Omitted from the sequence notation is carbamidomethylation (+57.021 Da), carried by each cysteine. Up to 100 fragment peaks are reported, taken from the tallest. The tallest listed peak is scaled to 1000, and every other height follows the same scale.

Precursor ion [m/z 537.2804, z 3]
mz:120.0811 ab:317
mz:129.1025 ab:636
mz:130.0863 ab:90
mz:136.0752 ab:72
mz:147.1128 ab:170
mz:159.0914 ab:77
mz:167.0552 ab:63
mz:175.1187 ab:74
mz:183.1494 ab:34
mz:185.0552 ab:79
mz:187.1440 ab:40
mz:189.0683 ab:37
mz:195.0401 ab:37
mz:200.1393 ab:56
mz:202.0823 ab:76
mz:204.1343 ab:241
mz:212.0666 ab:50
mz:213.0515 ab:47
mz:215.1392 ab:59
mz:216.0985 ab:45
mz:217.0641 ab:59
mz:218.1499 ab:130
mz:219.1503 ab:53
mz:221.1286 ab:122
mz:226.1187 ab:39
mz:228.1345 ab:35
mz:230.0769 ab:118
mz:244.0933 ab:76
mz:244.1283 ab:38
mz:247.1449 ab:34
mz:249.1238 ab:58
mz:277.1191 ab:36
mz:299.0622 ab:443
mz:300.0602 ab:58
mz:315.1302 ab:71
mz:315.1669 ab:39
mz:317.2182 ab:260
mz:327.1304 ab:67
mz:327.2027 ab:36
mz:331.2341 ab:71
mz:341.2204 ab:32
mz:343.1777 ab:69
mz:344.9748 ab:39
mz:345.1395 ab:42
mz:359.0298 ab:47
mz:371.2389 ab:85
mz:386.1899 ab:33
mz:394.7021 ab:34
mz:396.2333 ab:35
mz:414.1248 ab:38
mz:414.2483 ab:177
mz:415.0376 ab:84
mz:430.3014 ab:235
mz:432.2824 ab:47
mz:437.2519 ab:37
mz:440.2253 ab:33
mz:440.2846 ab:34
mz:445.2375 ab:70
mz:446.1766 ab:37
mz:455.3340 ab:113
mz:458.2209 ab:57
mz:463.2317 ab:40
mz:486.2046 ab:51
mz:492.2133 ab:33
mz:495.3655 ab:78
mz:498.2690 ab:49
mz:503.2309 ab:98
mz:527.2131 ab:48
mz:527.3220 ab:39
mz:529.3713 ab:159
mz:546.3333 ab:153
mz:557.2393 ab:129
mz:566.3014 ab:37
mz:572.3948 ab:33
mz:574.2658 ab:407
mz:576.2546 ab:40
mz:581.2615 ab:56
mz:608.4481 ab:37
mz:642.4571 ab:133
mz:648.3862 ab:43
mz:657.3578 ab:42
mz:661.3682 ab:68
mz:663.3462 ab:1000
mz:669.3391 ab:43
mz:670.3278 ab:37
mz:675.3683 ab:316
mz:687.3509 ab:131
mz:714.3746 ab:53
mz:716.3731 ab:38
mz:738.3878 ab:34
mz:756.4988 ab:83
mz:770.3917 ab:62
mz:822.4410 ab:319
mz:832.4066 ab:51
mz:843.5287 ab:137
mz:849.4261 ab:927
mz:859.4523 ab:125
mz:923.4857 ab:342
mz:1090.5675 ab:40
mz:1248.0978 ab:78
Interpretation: KMDQALTFENTIAK [confident, 99%]
Mods: none
Elemental formula: C70H116N18O23S
Calculated mass: 1608.8181 Da
Mass error: +0.8 ppm
Cleavages seen: 9 of 13
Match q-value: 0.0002
Order taken from the database: K1-Q4, E9-N10
Annotation:
  147.11 y1
  218.15 y2
  331.23 y3
  432.28 y4
  675.37 y6
  822.44 y7
  923.49 y8
  503.23 b4
  574.27 b5
  687.35 b6
  394.70 b7++
  129.10 y1-H2O
  130.09 y1-NH3
  200.14 y2-H2O
  657.36 y6-H2O
  486.20 b4-NH3
  557.24 b5-NH3
  669.34 b6-H2O
  670.33 b6-NH3
  770.39 b7-H2O
  386.19 b7-NH3++
  581.26 b10-NH3++
  315.13 int. DQA
  327.13 int. ENT-H2O
  345.14 int. ENT
  492.21 int. TFEN
  120.08 Imm-F

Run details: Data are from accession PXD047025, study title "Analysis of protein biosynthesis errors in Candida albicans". The sample was prepared from Candida albicans. Recorded for this sample: strain: T0; genotype: wild type; material: cells; medium: YPD; time: exponential phase (OD 1.0-1.5). Protease for the digest: trypsin. Acquisition instrument: Q Exactive.